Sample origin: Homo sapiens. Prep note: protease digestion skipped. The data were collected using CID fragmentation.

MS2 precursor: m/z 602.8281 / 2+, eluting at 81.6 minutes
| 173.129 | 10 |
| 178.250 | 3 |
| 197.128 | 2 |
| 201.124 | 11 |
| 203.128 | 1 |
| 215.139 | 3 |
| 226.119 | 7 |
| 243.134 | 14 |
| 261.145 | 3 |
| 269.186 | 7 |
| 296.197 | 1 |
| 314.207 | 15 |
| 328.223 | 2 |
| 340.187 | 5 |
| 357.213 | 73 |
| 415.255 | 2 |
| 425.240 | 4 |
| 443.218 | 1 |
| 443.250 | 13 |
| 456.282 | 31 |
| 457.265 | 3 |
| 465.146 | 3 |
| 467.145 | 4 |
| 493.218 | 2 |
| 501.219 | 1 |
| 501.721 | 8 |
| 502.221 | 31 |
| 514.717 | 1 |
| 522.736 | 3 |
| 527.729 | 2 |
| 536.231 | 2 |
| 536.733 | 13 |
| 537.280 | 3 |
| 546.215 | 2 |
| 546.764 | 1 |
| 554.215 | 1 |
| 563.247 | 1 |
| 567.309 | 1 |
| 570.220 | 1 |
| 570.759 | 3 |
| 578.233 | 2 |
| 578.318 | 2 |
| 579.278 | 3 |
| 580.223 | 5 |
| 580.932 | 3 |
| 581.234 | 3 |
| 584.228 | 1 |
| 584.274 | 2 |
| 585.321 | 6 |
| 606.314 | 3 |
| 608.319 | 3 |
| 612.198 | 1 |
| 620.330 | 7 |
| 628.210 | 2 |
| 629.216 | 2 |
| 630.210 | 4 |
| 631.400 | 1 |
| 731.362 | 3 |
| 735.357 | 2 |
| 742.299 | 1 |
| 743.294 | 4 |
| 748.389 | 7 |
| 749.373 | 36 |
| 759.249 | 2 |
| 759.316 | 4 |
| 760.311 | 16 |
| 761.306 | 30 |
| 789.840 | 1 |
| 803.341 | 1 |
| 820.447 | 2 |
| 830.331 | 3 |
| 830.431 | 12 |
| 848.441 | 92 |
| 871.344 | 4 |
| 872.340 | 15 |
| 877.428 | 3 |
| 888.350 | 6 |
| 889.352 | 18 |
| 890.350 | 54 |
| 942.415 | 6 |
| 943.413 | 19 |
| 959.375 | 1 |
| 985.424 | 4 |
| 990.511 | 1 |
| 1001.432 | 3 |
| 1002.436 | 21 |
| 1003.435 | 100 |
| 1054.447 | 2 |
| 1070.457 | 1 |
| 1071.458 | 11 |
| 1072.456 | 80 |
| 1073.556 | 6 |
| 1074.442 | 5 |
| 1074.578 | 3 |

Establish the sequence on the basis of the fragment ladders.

Since the precursor at m/z 602.8281 has charge 2+, its neutral mass is 1203.642 Da.

y series, C-terminal residue first, counted from water plus a proton (19.018):
y? 357.213: +338.195 = residues left unassigned
y? 456.282: +99.069 = V
y? 585.321: +129.039 = E
y? 748.389: +163.068 = Y
y? 877.428: +129.039 = E
y? 990.511: +113.083 = L/I
What remains between the final y ion and the whole peptide (MH+)? 214.14 = a gap that fits L/I + T (order open)

b ladder from the N-terminus, baseline proton = 1.007:
b2 215.139: +214.132 = a gap that fits L/I + T (order open)
b3 328.223: +113.084 = L/I
b4 457.265: +129.042 = E
b5 620.330: +163.065 = Y
b6 749.373: +129.043 = E
b7 848.441: +99.068 = V
b9 1073.556: +225.115 = a gap that fits P + Q (order open)
What remains between the final b ion and the whole peptide (MH+, less water)? 113.08 = L/I

Partial sequence: <gap 214.132>LEYEV<gap 225.115>L. Mass does not tell L from I, so L stands for either.

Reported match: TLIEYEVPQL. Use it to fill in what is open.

214.132 = TL (calculated 214.132)
225.115 = PQ (calculated 225.111)
The whole peptide comes to 1203.639 Da, against 1203.642 measured.

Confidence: confident, 99%
Labelled peaks:
ion	m/z
b2-H2O	197.128
b2	215.139
y2-NH3	243.134
b3	328.223
y3-NH3	340.187
y3	357.213
y4	456.282
b4	457.265
y5-H2O	567.309
y5	585.321
b5	620.330
b6-H2O	731.362
y6	748.389
b6	749.373
a7	820.447
b7-H2O	830.431
b7	848.441
y7	877.428
y8	990.511
b9	1073.556